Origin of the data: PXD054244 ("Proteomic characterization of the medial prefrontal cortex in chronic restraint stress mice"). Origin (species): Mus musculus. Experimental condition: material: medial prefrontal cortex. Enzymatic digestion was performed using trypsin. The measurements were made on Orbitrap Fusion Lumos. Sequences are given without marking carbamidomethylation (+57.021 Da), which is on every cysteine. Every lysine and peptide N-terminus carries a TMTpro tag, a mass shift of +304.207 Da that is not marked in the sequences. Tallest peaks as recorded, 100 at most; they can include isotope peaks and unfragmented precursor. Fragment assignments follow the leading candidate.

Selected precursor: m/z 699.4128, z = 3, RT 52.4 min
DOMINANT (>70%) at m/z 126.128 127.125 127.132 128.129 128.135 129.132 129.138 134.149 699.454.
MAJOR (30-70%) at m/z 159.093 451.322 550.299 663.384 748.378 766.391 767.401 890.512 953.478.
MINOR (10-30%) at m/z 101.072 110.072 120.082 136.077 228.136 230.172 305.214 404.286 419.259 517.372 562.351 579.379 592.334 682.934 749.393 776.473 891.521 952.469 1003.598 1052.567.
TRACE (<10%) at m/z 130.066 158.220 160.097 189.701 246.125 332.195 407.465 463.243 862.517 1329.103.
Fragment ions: 451.322 (y(1) +K), 579.379 (y(2) +Q), 419.259 (b(1) +N), 550.299 (b(2) +M), 663.384 (b(3) +L), 776.473 (b(4) +I), 890.512 (b(5) +N), 1003.598 (b(6) +I), 562.351 (y(2)-17), 862.517 (a(5)), 101.072 (imm Q), 305.214 (tag ion), 126.128 (tag reporter), 127.125 (tag reporter), 127.132 (tag reporter), 128.129 (tag reporter), 128.135 (tag reporter), 129.132 (tag reporter), 129.138 (tag reporter), 134.149 (tag reporter), 891.521 (b(5) M+1)
Ranking:
1. NMLINIVDTAQQK (probable)
PTMs: only the fixed ones
Molecular formula: C79[13C]14H160N20[15N]4O27S
Theoretical neutral mass: 2095.1957 Da
Precursor mass error: +10.0 ppm
Share of listed intensity explained: 64%
Backbone bonds with an ion: 8 of 12
From protein: SH3 and multiple ankyrin repeat domains protein 2 (Shank2, Q80Z38)
Protein positions: 922-934
Precursor neutral mass: 2095.217 Da
Order not shown by the fragments: V7-Q11